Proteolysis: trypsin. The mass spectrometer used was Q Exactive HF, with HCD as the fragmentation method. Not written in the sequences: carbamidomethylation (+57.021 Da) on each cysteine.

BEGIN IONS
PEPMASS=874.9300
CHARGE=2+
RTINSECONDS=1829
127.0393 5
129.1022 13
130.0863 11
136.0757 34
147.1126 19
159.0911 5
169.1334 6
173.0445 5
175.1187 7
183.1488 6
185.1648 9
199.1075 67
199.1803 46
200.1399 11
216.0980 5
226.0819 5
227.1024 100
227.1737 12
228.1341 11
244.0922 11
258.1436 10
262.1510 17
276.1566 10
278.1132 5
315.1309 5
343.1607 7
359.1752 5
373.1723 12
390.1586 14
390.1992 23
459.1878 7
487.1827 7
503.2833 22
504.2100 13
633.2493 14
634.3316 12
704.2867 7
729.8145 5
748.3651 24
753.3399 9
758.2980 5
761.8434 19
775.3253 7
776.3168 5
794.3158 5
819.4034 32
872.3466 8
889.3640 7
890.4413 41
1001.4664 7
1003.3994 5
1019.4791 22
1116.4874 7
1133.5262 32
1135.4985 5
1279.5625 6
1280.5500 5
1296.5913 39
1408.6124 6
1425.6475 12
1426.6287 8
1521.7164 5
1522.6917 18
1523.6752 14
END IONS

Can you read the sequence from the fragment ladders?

The precursor at m/z 874.9300, charge 2+, has a neutral mass of 1747.845 Da.

y ions, from the C-terminus, starting at water plus a proton (19.018):
y1 147.1126: +128.0948 = K
y2 276.1566: +129.0440 = E
y3 390.1992: +114.0426 = N
y4 503.2833: +113.0841 = L/I
y5 634.3316: +131.0483 = M
y6 748.3651: +114.0335 = N
y7 819.4034: +71.0383 = A
y8 890.4413: +71.0379 = A
y9 1019.4791: +129.0378 = E
y10 1133.5262: +114.0471 = N
y11 1296.5913: +163.0651 = Y
y12 1425.6475: +129.0562 = E
y13 1522.6917: +97.0442 = P
End of the y ladder to MH+: 226.16 = maybe L/I + L/I

Partial sequence: [226.16]PEYNEAANMLNEK. I and L are not distinguished.

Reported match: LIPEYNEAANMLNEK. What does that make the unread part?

226.16 = LI (calculated 226.168)
Peptide mass: 1747.845 Da (calculated).

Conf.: 0.99
Labelled peaks:
y1 +K 147.1126
y2 +E 276.1566
y3 +N 390.1992
y4 +L 503.2833
y5 +M 634.3316
y6 +N 748.3651
y7 +A 819.4034
y8 +A 890.4413
y9 +E 1019.4791
y10 +N 1133.5262
y11 +Y 1296.5913
y12 +E 1425.6475
y13 +P 1522.6917
y13(2+) 761.8434
b2 +LI 227.1737
y1-18 129.1022
y1-17 130.0863
y2-18 258.1436
y3-17 373.1723
y9-18 1001.4664
y10-17 1116.4874
y11-17 1279.5625
y12-17 1408.6124
y13-17(2+) 753.3399
a2 199.1803
PE-28 internal 199.1075
LN-28 internal 200.1399
NE-28 internal 216.0980
NE-18 internal 226.0819
PE internal 227.1024
LN internal 228.1341
NE internal 244.0922
YN internal 278.1132
NEA internal 315.1309
NML internal 359.1752
PEYN internal 504.2100
PEYNE internal 633.2493
PEYNEA internal 704.2867
Y immonium 136.0757